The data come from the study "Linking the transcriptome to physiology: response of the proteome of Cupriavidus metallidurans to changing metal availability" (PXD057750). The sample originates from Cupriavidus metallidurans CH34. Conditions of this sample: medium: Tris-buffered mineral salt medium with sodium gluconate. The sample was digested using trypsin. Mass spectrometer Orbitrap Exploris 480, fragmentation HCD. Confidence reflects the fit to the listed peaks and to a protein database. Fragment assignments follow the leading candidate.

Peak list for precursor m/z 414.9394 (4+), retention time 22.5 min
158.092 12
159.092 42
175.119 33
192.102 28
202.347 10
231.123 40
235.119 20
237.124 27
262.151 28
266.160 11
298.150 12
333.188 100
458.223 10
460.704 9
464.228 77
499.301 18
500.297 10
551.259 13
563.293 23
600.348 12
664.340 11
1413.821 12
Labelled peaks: 175.119 y1 +R, 262.151 y2 +S, 333.188 y3 +A, 464.228 y4 +M, 551.259 y5 +S, 266.160 b2 +KH, 460.704 b8²⁺, 158.092 y1-NH3, 235.119 internal-HP, 159.092 Imm-W
Sequence: KHPHSM[+15.9949]GEWSMASR
Match probability: 99%
Modified residues: oxidation on M6; Formula: C69H105N23O21S2; Theoretical neutral mass: 1655.7297 Da; Precursor mass error: -0.7 ppm; Order not fixed by the main ion series: K1-H2, P3-E8